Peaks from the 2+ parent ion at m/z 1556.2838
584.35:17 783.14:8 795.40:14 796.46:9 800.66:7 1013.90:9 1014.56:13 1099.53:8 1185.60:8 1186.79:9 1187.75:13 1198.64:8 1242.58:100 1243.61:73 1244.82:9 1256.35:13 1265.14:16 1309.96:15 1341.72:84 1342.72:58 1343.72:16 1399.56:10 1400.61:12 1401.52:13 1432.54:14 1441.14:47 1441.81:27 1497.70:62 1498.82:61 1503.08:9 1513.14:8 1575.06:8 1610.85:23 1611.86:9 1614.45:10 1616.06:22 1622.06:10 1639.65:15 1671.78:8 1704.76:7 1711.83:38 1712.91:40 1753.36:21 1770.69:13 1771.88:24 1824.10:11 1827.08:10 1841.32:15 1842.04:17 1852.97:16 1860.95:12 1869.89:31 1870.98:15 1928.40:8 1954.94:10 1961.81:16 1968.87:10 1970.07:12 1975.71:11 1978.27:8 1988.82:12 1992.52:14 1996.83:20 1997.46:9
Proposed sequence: GC(+71.04)PAALPLSNLYETLGVVGSTTTQLYTDR
Estimated confidence: less likely, 35%
Fragment ions: 584.35 b6+ | 795.40 y6+ | 796.46 y6+ M+1 | 1185.60 y10+ | 1242.58 y11+ | 1243.61 y11+ M+1 | 1341.72 y12+ | 1342.72 y12+ M+1 | 1400.61 b13+ | 1401.52 b13+ M+1 | 1441.14 y27++ | 1497.70 y14+ | 1498.82 y14+ M+1 | 1610.85 y15+ | 1611.86 y15+ M+1 | 1671.78 b16+ | 1711.83 y16+ | 1712.91 y16+ M+1 | 1770.69 b17+ | 1852.97 b18-NH3+ | 1869.89 b18+ | 1870.98 b18+ M+1

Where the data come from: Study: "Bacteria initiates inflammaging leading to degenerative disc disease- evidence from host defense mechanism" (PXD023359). The biological source of the sample is Homo sapiens. Sample details: clinical group: herniated disc. Protease used: trypsin. Spectra were recorded on LTQ Orbitrap Velos using CID fragmentation. Fragment m/z values are accurate only to about 0.5.